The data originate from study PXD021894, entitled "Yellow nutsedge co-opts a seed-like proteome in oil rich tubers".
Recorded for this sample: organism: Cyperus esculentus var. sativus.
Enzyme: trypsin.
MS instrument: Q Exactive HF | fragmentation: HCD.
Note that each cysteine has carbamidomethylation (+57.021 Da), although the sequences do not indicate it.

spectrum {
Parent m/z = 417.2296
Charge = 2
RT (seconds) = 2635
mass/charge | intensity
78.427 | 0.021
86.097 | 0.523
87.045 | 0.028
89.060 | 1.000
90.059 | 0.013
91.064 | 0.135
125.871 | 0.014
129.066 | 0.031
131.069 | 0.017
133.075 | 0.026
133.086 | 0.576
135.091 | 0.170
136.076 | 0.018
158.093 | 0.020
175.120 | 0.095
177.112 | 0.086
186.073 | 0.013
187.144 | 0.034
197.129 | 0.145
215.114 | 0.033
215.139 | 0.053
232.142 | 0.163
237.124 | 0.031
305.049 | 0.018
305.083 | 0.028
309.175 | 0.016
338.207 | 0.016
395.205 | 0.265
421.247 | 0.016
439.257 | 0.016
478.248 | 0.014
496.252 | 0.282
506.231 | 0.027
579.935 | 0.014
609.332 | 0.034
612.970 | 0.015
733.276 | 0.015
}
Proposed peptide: (pyro)-QLLTYGR 0.99
PTMs: cyclisation to pyroglutamate on the N-terminus; Molecular formula: C38H60N10O11; Monoisotopic mass: 832.4443 Da; Precursor mass error: +0.4 ppm; Share of listed intensity explained: 43%; Bonds covered: 5 of 6; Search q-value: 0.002; Residues the ladder does not order: Q1-L2
What each peak is: imm. L/I 86.097, imm. Y 136.076, y1-17 158.093, y1 175.120, internal LT-28 187.144, a2 197.129, y2-17 215.114, internal LT 215.139, y2 232.142, b3 338.207, y3 395.205, b4-18 421.247, b4 439.257, y4-18 478.248, y4 496.252, y5 609.332